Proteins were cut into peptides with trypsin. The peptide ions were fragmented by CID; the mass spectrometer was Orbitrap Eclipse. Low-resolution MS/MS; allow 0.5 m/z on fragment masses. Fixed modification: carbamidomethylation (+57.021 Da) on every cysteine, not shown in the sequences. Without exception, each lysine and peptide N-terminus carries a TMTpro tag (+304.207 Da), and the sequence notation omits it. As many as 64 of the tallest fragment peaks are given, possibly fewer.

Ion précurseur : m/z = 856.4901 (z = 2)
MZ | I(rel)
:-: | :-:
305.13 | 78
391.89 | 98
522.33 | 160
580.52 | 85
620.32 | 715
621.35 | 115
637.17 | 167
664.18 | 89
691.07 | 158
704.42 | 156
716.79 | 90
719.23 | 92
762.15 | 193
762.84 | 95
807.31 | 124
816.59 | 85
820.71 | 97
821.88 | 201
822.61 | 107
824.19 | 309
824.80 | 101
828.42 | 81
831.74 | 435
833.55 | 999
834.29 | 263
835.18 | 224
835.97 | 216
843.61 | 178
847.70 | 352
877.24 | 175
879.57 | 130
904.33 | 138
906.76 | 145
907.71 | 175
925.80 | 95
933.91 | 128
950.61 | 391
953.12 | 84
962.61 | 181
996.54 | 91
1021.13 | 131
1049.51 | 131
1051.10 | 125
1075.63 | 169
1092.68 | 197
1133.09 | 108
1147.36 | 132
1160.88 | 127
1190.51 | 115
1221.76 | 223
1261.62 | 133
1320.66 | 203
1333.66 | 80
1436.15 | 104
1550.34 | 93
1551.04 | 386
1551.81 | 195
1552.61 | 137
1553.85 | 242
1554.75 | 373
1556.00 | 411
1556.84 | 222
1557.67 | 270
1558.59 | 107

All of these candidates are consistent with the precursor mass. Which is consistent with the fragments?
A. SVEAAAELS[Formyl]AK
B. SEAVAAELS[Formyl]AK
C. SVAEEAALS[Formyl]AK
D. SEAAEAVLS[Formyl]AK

The answer is A, SVEAAAELS[Formyl]AK. Matched b and y ions: 17 for A, 14 for B, 13 for C and 9 for D.

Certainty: 90%
Marked peaks: 522.33 y2 | 620.32 b3 | 621.35 b3 isotope | 833.55 b6 | 847.70 precursor-H2O²⁺ | 879.57 y5 | 950.61 y6 | 962.61 b7 | 1075.63 b8 | 1092.68 y8 | 1221.76 y9 | 1261.62 b10 | 1320.66 y10